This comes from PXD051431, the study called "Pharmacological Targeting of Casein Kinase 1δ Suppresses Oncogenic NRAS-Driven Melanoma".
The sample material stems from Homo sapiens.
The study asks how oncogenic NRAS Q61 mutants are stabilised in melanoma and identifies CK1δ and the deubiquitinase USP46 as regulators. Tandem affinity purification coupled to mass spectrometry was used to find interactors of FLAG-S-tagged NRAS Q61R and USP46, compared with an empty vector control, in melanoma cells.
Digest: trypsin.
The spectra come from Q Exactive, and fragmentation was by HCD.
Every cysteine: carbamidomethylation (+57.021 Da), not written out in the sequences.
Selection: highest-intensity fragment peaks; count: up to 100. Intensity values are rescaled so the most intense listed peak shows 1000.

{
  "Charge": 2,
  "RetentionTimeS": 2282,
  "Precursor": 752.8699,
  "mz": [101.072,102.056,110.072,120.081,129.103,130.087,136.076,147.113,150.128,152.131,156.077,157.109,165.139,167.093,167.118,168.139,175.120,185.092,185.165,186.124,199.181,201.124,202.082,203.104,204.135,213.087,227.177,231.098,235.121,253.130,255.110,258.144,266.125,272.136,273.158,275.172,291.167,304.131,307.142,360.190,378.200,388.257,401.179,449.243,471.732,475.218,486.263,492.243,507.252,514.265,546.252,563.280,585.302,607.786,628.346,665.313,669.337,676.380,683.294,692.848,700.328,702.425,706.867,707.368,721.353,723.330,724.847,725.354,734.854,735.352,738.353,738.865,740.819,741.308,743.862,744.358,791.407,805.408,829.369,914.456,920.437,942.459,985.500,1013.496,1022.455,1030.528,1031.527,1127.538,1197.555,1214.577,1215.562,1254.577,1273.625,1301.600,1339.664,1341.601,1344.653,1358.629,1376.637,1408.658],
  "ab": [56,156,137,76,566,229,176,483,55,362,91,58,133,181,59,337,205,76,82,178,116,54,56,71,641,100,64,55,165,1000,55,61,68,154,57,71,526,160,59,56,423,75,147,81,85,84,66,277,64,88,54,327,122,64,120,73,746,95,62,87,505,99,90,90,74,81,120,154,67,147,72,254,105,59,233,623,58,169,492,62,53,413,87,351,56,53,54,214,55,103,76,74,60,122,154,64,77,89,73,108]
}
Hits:
  RDELADEIANSSGK - 99%
Modified residues: none; Monoisotopic mass: 1503.7165 Da; Error: +5.8 ppm; Explained intensity: 52%; Protein match: Myosin-9 (MYH9, P35579); Residues: 1703-1716; Termini: one end was not made by the enzyme
Peaks accounted for: 102.056 [Imm-E], 129.103 [y1-H2O], 130.087 [y1-NH3], 147.113 [y1], 186.124 [y2-H2O], 202.082 [internal NS], 204.135 [y2], 255.110 [b2-NH3], 272.136 [b2], 273.158 [y3-H2O], 291.167 [y3], 360.190 [y4-H2O], 378.200 [y4], 401.179 [b3], 471.732 [b8^2+], 475.218 [y5-NH3], 492.243 [y5], 507.252 [b9^2+], 514.265 [b4], 546.252 [y6-NH3], 563.280 [y6], 585.302 [b5], 607.786 [b11^2+], 700.328 [b6], 743.862 [p-H2O^2+], 744.358 [p-NH3^2+], 805.408 [y8], 829.369 [b7], 914.456 [a8], 920.437 [y9], 942.459 [b8], 985.500 [a9], 1013.496 [b9], 1127.538 [b10], 1214.577 [b11], 1301.600 [b12], 1341.601 [b13-NH3], 1358.629 [b13]